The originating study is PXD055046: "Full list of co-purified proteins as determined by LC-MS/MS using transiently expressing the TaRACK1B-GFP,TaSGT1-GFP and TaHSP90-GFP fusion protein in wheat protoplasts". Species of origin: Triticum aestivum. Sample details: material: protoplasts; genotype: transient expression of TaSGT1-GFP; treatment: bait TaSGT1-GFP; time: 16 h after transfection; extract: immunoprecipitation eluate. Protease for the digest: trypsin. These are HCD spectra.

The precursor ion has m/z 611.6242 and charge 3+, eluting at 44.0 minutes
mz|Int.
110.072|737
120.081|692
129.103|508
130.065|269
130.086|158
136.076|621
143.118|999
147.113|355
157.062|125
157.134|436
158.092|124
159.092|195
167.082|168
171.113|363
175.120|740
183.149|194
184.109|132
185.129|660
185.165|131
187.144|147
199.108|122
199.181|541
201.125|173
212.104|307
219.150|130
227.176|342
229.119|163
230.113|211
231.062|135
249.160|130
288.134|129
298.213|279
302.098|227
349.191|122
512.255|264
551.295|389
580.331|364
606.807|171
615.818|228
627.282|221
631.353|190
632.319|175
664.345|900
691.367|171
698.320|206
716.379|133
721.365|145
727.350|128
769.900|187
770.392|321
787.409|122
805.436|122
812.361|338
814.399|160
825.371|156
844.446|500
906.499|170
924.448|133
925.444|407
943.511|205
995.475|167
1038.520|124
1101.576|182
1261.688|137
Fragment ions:
110.072 → immonium H
120.081 → immonium F
143.118 → a2
158.092 → y1-NH3
171.113 → b2
175.120 → y1
302.098 → int(DDA)
551.295 → y11++
606.807 → y12-H2O++
615.818 → y12++
716.379 → y6
770.392 → y7-NH3
787.409 → y7
844.446 → y8
943.511 → y9
1101.576 → y11
Sequence: AVDDAMESAVGAHFSGLR
Est. probability: 90%
Runners-up: -
Modifications: none; Elemental formula: C77H121N23O27S; Mass error: -0.8 ppm; Explained intensity: 34%; Backbone bonds with an ion: 8 of 17; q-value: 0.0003; Measured neutral mass: 1831.851 Da; Order not shown by the fragments: A1-V2, D3-M6, S8-A9, H13-L17